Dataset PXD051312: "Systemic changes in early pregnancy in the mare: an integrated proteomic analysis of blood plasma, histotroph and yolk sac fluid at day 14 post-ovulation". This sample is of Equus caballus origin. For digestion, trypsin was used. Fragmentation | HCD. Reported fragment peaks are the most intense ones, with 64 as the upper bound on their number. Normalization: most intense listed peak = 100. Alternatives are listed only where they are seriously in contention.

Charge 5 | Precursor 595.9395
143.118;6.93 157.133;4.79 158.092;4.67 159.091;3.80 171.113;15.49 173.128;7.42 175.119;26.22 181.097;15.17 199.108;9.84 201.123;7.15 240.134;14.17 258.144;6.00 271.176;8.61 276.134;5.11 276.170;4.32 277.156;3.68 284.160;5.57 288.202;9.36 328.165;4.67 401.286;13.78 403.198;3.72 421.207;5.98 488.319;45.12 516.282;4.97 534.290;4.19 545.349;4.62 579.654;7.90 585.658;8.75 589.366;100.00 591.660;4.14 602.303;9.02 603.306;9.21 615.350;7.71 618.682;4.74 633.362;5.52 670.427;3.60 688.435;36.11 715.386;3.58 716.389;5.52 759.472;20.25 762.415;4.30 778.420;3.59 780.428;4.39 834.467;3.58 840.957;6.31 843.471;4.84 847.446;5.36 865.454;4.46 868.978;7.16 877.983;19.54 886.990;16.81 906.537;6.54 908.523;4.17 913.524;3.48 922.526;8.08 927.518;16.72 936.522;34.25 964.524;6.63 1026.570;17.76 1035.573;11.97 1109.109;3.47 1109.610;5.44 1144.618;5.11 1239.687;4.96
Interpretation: EKYLVFKPLREPGQSVPTFAVTSLLR
Chance of being right: 0.99
Not ruled out: none found
Modifications: none | Calculated monoisotopic mass: 2974.6644 Da | Mass error: -1.1 ppm | Backbone bonds with an ion: 17 of 25 | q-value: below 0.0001 | Residues whose order the peaks leave open: E1-K2, P8-Q14, P17-T18
Fragment matches:
- 589.366: y5
- 488.319: y4
- 688.435: y6
- 936.522: b16^2
- 175.119: y1
- 759.472: y7
- 877.983: b15-H2O^2
- 1026.570: b18-H2O^2
- 886.990: b15^2
- 927.518: b16-H2O^2
- 171.113: AV internal
- 181.097: PT-H2O internal
- 240.134: b2-H2O
- 401.286: y3
- 1035.573: b18^2
- 199.108: PT internal
- 288.202: y2
- 271.176: y2-NH3
- 615.350: b5-H2O
- 173.128: VT-CO internal
- 201.123: VT internal
- 143.118: AV-CO internal
- 906.537: y8
- 258.144: b2
- 421.207: b3
- 284.160: SVP internal
- 633.362: b5
- 1109.610: b19^2 13C
- 1144.618: b20^2
- 516.282: b4-H2O
- 843.471: b14^2
- 158.092: y1-NH3
- 780.428: b6
- 276.170: FK internal
- 762.415: b6-H2O
- 534.290: b4
- 908.523: b7
- 591.660: b15^3
- 403.198: b3-H2O
- 277.156: YL internal
- 670.427: y6-H2O
- 778.420: y15-NH3^2
- 834.467: b14-H2O^2
- 1109.109: b19^2